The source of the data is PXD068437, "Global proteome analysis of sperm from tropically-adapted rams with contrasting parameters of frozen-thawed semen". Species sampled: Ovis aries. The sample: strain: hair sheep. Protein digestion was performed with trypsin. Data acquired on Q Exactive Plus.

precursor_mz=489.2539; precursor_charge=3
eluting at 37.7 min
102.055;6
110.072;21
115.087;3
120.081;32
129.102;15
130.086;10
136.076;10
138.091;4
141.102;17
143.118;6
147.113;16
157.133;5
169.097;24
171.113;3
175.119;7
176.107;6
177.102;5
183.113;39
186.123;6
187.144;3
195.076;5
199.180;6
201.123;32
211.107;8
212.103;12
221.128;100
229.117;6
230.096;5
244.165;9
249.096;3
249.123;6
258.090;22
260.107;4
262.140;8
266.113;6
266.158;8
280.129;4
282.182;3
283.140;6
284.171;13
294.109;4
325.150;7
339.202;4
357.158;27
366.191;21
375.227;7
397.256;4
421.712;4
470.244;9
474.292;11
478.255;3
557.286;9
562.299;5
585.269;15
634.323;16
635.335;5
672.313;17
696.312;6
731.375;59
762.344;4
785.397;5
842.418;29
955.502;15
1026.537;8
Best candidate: EVNPALGIDC(cam)LHK [99%]
Error: +0.3 ppm
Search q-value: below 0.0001
Source protein: Chaperonin containing TCP1 subunit 5 (CCT5, A0AC11CBW8)
Residues: 484-496
Species: Ovis aries
Neutral mass: 1464.740 Da
Stretches of unproven order: E1-V2
Peak annotations:
* 147.11 = y1
* 284.17 = y2
* 397.26 = y3
* 557.29 = y4
* 672.31 = y5
* 785.40 = y6
* 842.42 = y7
* 421.71 = y7^2+
* 955.50 = y8
* 478.26 = y8^2+
* 1026.54 = y9
* 562.30 = y10^2+
* 229.12 = b2
* 129.10 = y1-18
* 130.09 = y1-17
* 211.11 = b2-18
* 325.15 = b3-18
* 102.06 = a1
* 201.12 = a2
* 282.18 = PAL internal
* 283.14 = NPA internal
* 339.20 = PALG internal
* 110.07 = immonium H